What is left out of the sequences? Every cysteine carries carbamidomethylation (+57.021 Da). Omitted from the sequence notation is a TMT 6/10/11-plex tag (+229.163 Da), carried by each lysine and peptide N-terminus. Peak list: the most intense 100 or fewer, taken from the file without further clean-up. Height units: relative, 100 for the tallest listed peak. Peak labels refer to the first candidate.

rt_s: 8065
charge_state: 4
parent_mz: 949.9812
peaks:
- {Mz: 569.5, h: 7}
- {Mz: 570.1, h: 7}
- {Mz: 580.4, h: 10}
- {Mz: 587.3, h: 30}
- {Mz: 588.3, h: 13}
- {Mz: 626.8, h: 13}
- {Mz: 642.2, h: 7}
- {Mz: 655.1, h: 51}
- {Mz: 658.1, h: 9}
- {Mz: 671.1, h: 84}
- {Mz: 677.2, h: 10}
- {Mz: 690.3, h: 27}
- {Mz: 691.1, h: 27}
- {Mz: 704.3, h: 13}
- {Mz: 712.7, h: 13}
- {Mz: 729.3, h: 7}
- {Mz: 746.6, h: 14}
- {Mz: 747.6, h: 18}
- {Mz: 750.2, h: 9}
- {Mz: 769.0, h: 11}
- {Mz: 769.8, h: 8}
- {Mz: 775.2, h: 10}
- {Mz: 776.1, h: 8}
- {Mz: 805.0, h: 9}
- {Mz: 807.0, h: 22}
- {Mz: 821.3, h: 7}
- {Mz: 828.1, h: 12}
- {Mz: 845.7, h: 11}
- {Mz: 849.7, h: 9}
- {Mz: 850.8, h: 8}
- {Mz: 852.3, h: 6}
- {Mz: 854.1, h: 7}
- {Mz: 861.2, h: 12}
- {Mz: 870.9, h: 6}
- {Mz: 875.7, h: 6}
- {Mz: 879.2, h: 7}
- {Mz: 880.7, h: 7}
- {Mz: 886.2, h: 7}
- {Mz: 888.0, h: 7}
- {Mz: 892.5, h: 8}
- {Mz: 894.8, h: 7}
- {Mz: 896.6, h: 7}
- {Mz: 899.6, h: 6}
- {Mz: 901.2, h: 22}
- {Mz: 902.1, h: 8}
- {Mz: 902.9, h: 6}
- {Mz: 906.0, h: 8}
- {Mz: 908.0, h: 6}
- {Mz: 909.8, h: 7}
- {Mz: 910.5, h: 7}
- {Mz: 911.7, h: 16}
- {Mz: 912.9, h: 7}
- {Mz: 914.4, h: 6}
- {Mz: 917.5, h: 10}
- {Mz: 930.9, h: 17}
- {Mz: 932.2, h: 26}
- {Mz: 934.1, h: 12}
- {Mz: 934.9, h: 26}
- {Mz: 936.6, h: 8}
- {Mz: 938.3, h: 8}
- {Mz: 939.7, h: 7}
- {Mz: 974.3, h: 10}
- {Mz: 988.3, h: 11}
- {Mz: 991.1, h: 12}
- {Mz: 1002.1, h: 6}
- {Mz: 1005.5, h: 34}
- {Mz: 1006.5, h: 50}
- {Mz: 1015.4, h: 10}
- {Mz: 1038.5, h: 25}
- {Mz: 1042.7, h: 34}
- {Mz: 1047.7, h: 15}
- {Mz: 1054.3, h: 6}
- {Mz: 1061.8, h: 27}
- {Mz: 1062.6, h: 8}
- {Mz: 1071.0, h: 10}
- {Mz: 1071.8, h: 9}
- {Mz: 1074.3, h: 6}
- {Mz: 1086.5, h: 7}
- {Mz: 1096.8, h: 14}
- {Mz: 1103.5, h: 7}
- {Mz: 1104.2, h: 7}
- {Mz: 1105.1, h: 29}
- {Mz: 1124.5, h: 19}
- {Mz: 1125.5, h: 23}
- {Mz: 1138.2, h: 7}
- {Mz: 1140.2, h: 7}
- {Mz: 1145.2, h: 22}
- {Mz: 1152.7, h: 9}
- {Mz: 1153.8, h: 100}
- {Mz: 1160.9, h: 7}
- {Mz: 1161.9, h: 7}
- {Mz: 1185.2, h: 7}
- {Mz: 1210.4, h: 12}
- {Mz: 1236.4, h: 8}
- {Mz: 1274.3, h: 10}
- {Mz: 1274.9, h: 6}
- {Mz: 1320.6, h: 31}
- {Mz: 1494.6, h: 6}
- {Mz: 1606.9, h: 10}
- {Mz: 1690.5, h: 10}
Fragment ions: y3 (587.3) | y7 (1005.5) | y8 (1062.6) | y9^2 (580.4) | y17^3 (671.1) | y19^2 (1124.5) | y19^3 (750.2) | y21^3 (807.0) | y23^3 (849.7) | b5 (704.3) | b11^2 (655.1) | b15 (1606.9) | y6-17 (917.5) | y20-98^2 (1104.2) | y21-98^2 (1160.9) | b16-98^2 (845.7) | y3+i (588.3)
Best hit: FGQAATM(+15.99)EGIGAIGGT(+79.97)PPAFNRPAPGAEFAPNK 0.98
Mods: oxidation on M7 and phosphorylation on T16
Molecular formula: C161[13C]8H261N42[15N]2O51PS
Backbone bonds with an ion: 11 of 32
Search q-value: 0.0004
Precursor neutral mass: 3795.896 Da
Order taken from the database: F1-A5, T6-I10, I13-G14, P17-A24, A27-A30, P31-K33

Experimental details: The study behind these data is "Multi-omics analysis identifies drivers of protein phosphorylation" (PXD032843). The sample derives from Mus musculus. Sample details: strain: Collaborative Cross strains (mixed in multiplex); material: liver; treatment: fasted 6 hours; extract: Fe-NTA phosphopeptide enrichment; multiplexed samples: male and female mice of 58 Collaborative Cross strains plus pooled reference. Peptides were generated by digestion with trypsin. Method used for fragmentation: CID. MS2 resolution: low (0.5 m/z tolerance).